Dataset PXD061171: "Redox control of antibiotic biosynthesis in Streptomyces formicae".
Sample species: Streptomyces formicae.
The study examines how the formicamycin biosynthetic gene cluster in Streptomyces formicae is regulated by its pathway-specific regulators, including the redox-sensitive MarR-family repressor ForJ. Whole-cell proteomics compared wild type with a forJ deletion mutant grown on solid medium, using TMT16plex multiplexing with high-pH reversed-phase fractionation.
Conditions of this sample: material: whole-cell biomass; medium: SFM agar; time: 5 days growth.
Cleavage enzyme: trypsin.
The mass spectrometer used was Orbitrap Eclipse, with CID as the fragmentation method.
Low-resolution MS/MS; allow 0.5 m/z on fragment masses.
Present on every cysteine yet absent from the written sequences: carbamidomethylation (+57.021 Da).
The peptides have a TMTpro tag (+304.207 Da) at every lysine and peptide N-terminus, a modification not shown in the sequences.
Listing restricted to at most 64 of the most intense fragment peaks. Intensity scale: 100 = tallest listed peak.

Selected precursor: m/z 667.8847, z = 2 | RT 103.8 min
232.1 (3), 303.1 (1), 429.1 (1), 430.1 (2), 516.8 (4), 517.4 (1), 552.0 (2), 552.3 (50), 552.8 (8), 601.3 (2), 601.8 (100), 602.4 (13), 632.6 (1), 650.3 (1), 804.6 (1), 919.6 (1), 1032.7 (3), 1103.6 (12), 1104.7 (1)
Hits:
1. SWLLDLAVN (0.90)
Calculated monoisotopic mass: 1333.7566 Da
Precursor error: -1.3 ppm
Matched intensity: 10%
Measured neutral mass: 1333.755 Da
Cleavage: one end was not made by the enzyme
Residues whose order the peaks leave open: S1-D5, V8-N9
Assigned peaks:
ion	m/z
y2	232.1
y3	303.1
b5	919.6
b6	1032.7
b7	1103.6
b7 M+1	1104.7